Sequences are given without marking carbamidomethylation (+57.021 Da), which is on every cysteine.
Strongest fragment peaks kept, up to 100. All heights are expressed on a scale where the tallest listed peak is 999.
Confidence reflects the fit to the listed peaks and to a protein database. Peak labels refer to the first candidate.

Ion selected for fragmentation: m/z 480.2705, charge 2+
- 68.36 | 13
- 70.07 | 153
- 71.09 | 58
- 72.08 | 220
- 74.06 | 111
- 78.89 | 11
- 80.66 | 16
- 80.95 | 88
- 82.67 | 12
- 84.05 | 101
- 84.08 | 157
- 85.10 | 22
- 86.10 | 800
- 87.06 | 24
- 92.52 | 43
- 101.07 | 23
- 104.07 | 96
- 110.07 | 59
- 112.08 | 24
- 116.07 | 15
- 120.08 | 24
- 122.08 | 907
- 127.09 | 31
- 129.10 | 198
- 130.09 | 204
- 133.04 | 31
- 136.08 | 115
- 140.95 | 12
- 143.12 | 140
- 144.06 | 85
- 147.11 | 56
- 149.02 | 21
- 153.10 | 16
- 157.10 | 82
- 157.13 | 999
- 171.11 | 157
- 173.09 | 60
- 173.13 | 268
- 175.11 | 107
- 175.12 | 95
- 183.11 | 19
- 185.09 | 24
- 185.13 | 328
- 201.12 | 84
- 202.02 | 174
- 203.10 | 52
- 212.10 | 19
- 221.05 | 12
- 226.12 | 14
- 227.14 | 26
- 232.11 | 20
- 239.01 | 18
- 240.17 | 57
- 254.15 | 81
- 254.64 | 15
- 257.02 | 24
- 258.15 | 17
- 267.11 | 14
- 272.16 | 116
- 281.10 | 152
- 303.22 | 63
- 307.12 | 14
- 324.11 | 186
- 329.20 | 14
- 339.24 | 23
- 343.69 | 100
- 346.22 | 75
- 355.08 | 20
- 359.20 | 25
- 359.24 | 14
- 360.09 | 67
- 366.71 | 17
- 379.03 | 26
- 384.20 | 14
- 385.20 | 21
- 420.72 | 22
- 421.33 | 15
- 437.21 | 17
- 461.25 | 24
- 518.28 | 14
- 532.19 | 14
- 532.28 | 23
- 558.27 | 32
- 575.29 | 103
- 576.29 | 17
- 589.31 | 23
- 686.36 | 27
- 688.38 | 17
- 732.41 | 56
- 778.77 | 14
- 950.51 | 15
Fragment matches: immonium L/I 86.10, immonium N 87.06, a2 157.13, y1 175.12, b2 185.13, b3-H2O 254.15, b3 272.16, y2-NH3 329.20, y2 346.22, b7-H2O 2+ 384.20, y3 461.25, y4-NH3 558.27, y4 575.29, y5 688.38
Leading candidate: ALSLNDK[Carbamyl]R
Confidence in the match: more likely than not

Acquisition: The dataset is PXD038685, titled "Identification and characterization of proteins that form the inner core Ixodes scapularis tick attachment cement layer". The study covers Ixodes scapularis and Oryctolagus cuniculus. The sample: extract: urea protein extract, trypsin digest. Peptides were produced with trypsin as the protease. The data come from Q Exactive HF.